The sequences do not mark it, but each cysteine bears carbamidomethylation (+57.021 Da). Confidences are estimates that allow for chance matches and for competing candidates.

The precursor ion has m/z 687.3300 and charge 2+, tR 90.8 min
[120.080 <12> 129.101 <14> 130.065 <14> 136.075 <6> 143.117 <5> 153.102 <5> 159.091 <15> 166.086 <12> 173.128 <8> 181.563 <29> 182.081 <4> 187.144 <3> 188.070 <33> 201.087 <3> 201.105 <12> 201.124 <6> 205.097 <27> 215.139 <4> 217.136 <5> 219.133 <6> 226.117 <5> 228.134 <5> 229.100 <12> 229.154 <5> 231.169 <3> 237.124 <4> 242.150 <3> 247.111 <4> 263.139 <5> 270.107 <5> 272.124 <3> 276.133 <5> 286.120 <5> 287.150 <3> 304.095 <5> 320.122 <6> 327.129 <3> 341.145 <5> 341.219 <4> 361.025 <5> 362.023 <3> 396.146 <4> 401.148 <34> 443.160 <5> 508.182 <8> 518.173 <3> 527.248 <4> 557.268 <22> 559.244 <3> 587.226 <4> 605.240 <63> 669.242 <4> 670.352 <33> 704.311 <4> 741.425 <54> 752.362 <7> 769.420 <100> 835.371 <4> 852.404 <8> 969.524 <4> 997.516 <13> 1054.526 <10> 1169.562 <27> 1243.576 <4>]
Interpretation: RTSPDLVPMGDW (confidence 99%)
Modified residues: none
Elemental formula: C60H92N16O19S
Source protein: AP-2 complex subunit alpha-2 (AP2A2, O94973)
Taxon: Homo sapiens
Neutral mass: 1372.645 Da
Order not fixed by the main ion series: R1-D5
Fragment ions:
ion	m/z
imm W	159.09
internal-PM-CO	201.11
y1	205.10
internal-PM	229.10
internal-PMG	286.12
internal-MGD	304.10
y2	320.12
internal-PMGD	401.15
y4	508.18
b5	557.27
y5-H2O	587.23
y5	605.24
b6	670.35
y6	704.31
a7	741.43
b7	769.42
a9	969.52
b9	997.52
b10	1054.53
b11	1169.56

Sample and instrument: Organism of origin: Homo sapiens. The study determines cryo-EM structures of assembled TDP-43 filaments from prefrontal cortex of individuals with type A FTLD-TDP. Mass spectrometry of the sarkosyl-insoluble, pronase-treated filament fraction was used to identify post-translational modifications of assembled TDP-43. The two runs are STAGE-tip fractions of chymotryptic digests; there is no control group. Protease used: chymotrypsin. Which instrument and fragmentation? Orbitrap Eclipse and HCD.